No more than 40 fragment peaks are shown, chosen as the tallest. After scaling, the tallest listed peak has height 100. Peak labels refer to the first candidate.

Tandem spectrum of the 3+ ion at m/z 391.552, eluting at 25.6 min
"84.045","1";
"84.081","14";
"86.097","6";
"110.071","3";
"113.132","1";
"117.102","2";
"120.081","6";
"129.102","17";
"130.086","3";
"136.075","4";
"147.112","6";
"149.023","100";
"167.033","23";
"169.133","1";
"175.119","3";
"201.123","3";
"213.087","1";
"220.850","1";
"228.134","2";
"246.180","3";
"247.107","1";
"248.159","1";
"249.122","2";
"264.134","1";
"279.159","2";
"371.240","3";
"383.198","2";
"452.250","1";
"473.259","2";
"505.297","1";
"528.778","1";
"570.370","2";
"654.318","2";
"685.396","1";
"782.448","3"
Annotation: y1 +R = 175.119, y3 +PV = 371.240, y5 +AK = 570.370, y6 +D = 685.396, y7 +P = 782.448, y8++ +Y = 473.259, b2 +VQ = 228.134, y9-NH3++ = 528.778, imm(Q-NH3) = 84.045, imm(K-NH3) = 84.081, imm(Y) = 136.075
Candidate peptides:
  VQYPDAKPVR: probable
Theoretical neutral mass: 1171.6350 Da
Bonds covered: 6 of 9
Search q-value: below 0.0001
From protein: E3 ubiquitin-protein ligase ARIH1 (ARIH1, Q9Y4X5)
Protein's organism: Homo sapiens
Neutral mass: 1171.634 Da
Residues whose order the peaks leave open: V1-Q2, A6-K7, P8-V9

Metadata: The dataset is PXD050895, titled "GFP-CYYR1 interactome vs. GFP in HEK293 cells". organism=Homo sapiens. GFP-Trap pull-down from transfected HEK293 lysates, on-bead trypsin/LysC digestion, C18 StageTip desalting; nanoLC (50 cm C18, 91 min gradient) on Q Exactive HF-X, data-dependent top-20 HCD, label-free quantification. Sample conditions: strain: HEK293; material: cell lysate; extract: GFP-Trap affinity pull-down. The enzyme used for digestion was trypsin. Instrument used: Q Exactive HF-X. Fragmentation used: HCD.